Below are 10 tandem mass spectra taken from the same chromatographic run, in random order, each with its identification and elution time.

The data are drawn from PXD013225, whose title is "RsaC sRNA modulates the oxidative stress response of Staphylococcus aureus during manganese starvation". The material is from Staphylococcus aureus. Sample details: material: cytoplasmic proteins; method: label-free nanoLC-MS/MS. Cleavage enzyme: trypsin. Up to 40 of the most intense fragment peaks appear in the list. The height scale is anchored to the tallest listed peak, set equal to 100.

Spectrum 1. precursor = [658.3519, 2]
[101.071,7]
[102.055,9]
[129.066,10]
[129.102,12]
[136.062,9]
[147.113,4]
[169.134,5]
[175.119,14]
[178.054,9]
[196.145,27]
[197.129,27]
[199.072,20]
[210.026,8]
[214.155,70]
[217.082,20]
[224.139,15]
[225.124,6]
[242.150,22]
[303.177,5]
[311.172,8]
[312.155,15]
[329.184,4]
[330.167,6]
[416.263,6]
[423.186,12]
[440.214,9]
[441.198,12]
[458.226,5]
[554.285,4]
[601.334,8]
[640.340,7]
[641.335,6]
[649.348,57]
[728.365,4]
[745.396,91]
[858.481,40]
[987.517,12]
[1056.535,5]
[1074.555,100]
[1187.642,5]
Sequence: QISELSGGQLQR
Conf.: confident
Marked peaks:
- 101.071: a1
- 102.055: immonium E
- 175.119: y1
- 199.072: int SE-H2O
- 214.155: a2
- 217.082: int SE
- 224.139: b2-H2O
- 225.124: b2-NH3
- 242.150: b2
- 303.177: y2
- 311.172: b3-H2O
- 312.155: b3-NH3
- 329.184: b3
- 330.167: int ISE
- 416.263: y3
- 440.214: b4-H2O
- 441.198: b4-NH3
- 458.226: b4
- 554.285: b5-NH3
- 641.335: y6-NH3
- 649.348: prec-H2O++
- 728.365: y7-NH3
- 745.396: y7
- 858.481: y8
- 987.517: y9
- 1056.535: y10-H2O
- 1074.555: y10
- 1187.642: y11
tR = 70.7 min

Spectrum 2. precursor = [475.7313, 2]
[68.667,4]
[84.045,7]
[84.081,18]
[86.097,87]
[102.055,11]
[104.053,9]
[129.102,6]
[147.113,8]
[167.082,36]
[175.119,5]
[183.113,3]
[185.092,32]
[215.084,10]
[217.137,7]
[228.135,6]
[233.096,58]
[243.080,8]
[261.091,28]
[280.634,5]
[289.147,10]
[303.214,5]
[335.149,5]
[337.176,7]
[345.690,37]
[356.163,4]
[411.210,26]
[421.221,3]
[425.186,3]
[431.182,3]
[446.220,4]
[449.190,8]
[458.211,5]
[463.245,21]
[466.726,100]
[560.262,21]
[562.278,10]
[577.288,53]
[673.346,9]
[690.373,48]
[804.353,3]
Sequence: EMLNC[Carbamidomethyl]RK
Conf.: confident
Marked peaks:
- 84.045: immonium E-H2O
- 84.081: immonium K-NH3
- 86.097: immonium L/I
- 102.055: a1
- 104.053: immonium M
- 129.102: y1-H2O
- 147.113: y1
- 228.135: int LN
- 233.096: a2
- 243.080: b2-H2O
- 261.091: b2
- 280.634: y4-NH3++
- 289.147: y4++
- 303.214: y2
- 337.176: y5-NH3++
- 345.690: y5++
- 356.163: b3-H2O
- 411.210: y6++
- 431.182: int NC[Carbamidomethyl]R
- 446.220: y3-NH3
- 463.245: y3
- 466.726: prec-H2O++
- 560.262: y4-NH3
- 577.288: y4
- 673.346: y5-NH3
- 690.373: y5
- 804.353: b6
tR = 31.1 min

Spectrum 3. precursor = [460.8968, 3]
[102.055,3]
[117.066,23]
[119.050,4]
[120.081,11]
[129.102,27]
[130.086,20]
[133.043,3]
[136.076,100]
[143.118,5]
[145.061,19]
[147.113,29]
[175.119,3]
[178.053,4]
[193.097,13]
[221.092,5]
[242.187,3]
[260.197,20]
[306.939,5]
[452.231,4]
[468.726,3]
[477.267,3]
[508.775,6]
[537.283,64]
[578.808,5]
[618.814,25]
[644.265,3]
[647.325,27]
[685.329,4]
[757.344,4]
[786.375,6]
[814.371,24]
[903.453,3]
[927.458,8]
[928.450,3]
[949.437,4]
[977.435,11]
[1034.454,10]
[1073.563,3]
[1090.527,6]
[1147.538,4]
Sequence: SGYGLDRENELK
Conf.: confident
Marked peaks:
- 102.055: immonium E
- 117.066: a2
- 129.102: y1-H2O
- 130.086: y1-NH3
- 136.076: immonium Y
- 145.061: b2
- 147.113: y1
- 193.097: int GY-CO
- 221.092: int GY
- 242.187: y2-H2O
- 260.197: y2
- 452.231: y7++
- 508.775: y8++
- 537.283: y9++
- 618.814: y10++
- 647.325: y11++
- 903.453: y7
- 1073.563: y9
tR = 74.6 min

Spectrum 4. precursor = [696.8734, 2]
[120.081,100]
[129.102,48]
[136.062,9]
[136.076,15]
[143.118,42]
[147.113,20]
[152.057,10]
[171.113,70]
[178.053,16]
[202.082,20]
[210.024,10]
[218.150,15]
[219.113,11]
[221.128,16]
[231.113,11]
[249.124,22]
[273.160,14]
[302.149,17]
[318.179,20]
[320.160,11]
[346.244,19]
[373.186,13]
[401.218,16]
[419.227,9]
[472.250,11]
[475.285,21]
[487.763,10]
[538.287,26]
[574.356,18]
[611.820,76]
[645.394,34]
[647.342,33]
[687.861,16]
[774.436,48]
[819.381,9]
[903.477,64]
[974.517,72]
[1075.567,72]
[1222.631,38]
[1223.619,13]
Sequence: VAFTAEEAVEKAK
Conf.: confident
Marked peaks:
- 120.081: immonium F
- 129.102: y1-H2O
- 143.118: a2
- 147.113: y1
- 171.113: b2
- 218.150: y2
- 219.113: int AF
- 221.128: int FT-CO
- 231.113: int FT-H2O
- 249.124: int FT
- 302.149: int AFT-H2O
- 318.179: b3
- 320.160: int AFT
- 346.244: y3
- 401.218: b4-H2O
- 419.227: b4
- 472.250: b5-H2O
- 475.285: y4
- 487.763: y9++
- 538.287: y10++
- 574.356: y5
- 611.820: y11++
- 645.394: y6
- 647.342: y12++
- 687.861: prec-H2O++
- 774.436: y7
- 819.381: b8
- 903.477: y8
- 974.517: y9
- 1075.567: y10
- 1222.631: y11
tR = 84.9 min

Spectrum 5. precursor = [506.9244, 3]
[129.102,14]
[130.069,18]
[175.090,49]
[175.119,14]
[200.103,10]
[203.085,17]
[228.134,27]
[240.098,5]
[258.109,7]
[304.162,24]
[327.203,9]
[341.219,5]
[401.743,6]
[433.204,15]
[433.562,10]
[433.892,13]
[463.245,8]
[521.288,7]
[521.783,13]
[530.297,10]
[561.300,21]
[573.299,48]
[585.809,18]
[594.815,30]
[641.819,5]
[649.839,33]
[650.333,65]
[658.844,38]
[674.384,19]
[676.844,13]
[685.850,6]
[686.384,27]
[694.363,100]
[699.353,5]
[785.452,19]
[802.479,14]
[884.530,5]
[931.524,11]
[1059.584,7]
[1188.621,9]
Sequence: MAQEQEKLKEER
Conf.: confident
Marked peaks:
- 175.090: a2
- 175.119: y1
- 200.103: int AQ
- 203.085: b2
- 240.098: int QE-H2O
- 258.109: int QE
- 304.162: y2
- 401.743: y6++
- 433.204: y3
- 463.245: y11+++
- 521.288: y8-H2O++
- 521.783: y8-NH3++
- 530.297: y8++
- 561.300: y4
- 585.809: y9-H2O++
- 594.815: y9++
- 649.839: y10-H2O++
- 650.333: y10-NH3++
- 658.844: y10++
- 674.384: y5
- 685.850: y11-NH3++
- 694.363: y11++
- 785.452: y6-NH3
- 802.479: y6
- 931.524: y7
- 1059.584: y8
- 1188.621: y9
tR = 56.9 min

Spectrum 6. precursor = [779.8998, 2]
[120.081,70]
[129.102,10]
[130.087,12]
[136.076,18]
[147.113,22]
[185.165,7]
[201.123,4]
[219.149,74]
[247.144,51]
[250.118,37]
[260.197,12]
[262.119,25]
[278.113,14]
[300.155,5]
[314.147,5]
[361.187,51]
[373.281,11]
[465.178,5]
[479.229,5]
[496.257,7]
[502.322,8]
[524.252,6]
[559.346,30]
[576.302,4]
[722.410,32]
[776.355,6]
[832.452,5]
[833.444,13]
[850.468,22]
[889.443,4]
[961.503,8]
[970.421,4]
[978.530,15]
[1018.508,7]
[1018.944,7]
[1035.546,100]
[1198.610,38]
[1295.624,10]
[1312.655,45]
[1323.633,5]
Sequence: VFNYGQQYGELIK
Conf.: confident
Marked peaks:
- 120.081: immonium F
- 129.102: y1-H2O
- 130.087: y1-NH3
- 136.076: immonium Y
- 147.113: y1
- 219.149: a2
- 247.144: b2
- 250.118: int NY-CO
- 260.197: y2
- 262.119: int FN
- 278.113: int NY
- 300.155: int GEL
- 314.147: int GQQ
- 361.187: b3
- 373.281: y3
- 496.257: a4
- 502.322: y4
- 524.252: b4
- 559.346: y5
- 722.410: y6
- 832.452: y7-H2O
- 833.444: y7-NH3
- 850.468: y7
- 961.503: y8-NH3
- 978.530: y8
- 1035.546: y9
- 1198.610: y10
- 1295.624: y11-NH3
- 1312.655: y11
tR = 115.5 min

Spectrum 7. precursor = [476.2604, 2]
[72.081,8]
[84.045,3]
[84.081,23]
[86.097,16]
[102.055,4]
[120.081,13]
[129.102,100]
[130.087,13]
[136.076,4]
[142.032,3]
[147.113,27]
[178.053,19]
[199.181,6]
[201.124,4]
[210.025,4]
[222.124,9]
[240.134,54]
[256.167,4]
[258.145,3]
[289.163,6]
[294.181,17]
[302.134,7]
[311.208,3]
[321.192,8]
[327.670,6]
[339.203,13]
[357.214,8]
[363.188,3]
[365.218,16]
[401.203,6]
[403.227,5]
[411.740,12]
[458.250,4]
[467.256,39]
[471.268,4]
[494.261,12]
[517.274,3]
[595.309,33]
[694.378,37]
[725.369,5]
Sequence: EKVTEAFK
Conf.: confident
Marked peaks:
- 72.081: immonium V
- 84.045: immonium E-H2O
- 84.081: immonium K-NH3
- 102.055: a1
- 120.081: immonium F
- 129.102: y1-H2O
- 130.087: y1-NH3
- 147.113: y1
- 201.124: int VT
- 240.134: b2-H2O
- 258.145: b2
- 294.181: y2
- 302.134: int TEA
- 339.203: b3-H2O
- 357.214: b3
- 365.218: y3
- 401.203: int VTEA
- 403.227: y7-NH3++
- 411.740: y7++
- 467.256: prec-H2O++
- 494.261: y4
- 595.309: y5
- 694.378: y6
tR = 56.7 min

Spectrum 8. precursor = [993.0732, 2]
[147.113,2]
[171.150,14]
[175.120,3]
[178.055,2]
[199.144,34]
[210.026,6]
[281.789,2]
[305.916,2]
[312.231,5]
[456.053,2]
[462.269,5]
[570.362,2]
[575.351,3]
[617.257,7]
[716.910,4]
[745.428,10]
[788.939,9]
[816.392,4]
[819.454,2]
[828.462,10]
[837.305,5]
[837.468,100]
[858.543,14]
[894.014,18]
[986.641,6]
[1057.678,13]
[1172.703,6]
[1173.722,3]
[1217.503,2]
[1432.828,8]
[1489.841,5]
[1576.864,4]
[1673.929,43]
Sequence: VVIPSGPYDAKGLLISSIR
Conf.: confident
Marked peaks:
- 171.150: a2
- 175.120: y1
- 199.144: b2
- 312.231: b3
- 462.269: y4
- 575.351: y5
- 617.257: int PSGPYD
- 716.910: y13++
- 745.428: y14++
- 788.939: y15++
- 828.462: y16-H2O++
- 837.468: y16++
- 858.543: y8
- 894.014: y17++
- 986.641: y9
- 1057.678: y10
- 1172.703: y11
- 1432.828: y13
- 1489.841: y14
- 1576.864: y15
- 1673.929: y16
tR = 133.2 min

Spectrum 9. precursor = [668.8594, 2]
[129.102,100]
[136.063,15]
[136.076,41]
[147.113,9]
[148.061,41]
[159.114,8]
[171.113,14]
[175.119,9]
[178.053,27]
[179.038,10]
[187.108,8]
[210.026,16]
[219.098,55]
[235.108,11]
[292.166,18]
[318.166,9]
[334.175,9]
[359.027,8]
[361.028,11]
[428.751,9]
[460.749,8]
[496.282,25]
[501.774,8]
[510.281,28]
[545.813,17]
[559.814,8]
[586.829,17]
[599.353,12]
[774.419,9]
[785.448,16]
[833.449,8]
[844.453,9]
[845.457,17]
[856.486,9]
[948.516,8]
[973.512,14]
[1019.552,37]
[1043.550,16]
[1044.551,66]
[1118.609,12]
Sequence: DKKQVSVYAVAE
Conf.: confident
Marked peaks:
- 136.076: immonium Y
- 148.061: y1
- 219.098: y2
- 318.166: y3
- 334.175: int VYA
- 510.281: b9++
- 559.814: b10++
- 599.353: b5
- 785.448: b7
- 948.516: b8
- 1019.552: b9
tR = 81.0 min

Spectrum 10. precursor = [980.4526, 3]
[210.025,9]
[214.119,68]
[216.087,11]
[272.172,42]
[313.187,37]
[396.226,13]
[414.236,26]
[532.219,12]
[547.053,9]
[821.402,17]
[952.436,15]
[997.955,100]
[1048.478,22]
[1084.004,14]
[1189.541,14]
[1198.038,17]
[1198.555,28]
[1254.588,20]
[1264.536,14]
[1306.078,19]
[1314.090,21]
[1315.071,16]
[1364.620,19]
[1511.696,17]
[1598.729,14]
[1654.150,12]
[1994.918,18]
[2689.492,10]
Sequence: NVVTMNNATPNNASQESSKMC[Carbamidomethyl]LFEPR
Conf.: confident
Marked peaks:
- 214.119: b2
- 272.172: y2
- 313.187: b3
- 396.226: b4-H2O
- 414.236: b4
- 821.402: y6
- 952.436: y7
- 997.955: y17++
- 1048.478: y18++
- 1084.004: y19++
- 1189.541: y21-NH3++
- 1198.038: y21++
- 1254.588: y10
- 1314.090: y23++
- 1511.696: y12
- 1598.729: y13
- 1994.918: y17
tR = 110.0 min